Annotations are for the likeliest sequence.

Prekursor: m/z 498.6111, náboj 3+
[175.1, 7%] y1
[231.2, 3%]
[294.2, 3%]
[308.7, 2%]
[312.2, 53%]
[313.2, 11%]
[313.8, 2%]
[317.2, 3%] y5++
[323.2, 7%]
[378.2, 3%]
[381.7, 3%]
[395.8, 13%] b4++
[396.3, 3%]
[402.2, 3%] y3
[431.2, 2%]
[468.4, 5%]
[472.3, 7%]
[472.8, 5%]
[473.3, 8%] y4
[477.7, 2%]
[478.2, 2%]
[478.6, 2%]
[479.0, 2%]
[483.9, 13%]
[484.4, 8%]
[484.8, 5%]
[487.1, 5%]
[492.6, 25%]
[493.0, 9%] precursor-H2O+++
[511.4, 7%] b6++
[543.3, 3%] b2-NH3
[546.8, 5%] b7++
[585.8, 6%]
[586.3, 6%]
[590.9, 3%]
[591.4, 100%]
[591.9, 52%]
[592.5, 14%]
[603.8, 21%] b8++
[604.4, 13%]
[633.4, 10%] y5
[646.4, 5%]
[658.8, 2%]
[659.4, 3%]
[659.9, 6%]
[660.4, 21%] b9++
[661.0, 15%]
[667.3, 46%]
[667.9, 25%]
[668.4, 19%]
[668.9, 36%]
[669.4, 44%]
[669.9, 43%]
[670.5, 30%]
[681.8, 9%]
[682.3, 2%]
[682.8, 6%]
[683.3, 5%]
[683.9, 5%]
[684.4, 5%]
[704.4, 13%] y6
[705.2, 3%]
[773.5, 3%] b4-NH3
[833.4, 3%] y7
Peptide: (tmtpro)-RVTEAC(cam)ANLR, very strong, 99%
Modifications: a TMTpro tag on the N-terminus and carbamidomethylation on C6 | Monoisotopic mass: 1492.8105 Da | Explained intensity: 16% | Bonds covered: 7 of 9 | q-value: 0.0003 | Protein's organism: Streptomyces formicae | Measured neutral mass: 1492.811 Da | Order taken from the database: R1-T3

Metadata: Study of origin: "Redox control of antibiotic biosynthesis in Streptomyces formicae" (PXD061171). Species of origin: Streptomyces formicae. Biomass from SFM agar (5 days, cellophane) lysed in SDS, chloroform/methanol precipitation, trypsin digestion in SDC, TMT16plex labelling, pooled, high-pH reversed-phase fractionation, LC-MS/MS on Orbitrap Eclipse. Recorded for this sample: material: whole-cell biomass; medium: SFM agar; time: 5 days growth. For digestion, trypsin was used. Mass spectrometer: Orbitrap Eclipse. Fragmentation method: CID. Fragments were measured at unit resolution, so match them within 0.5 m/z.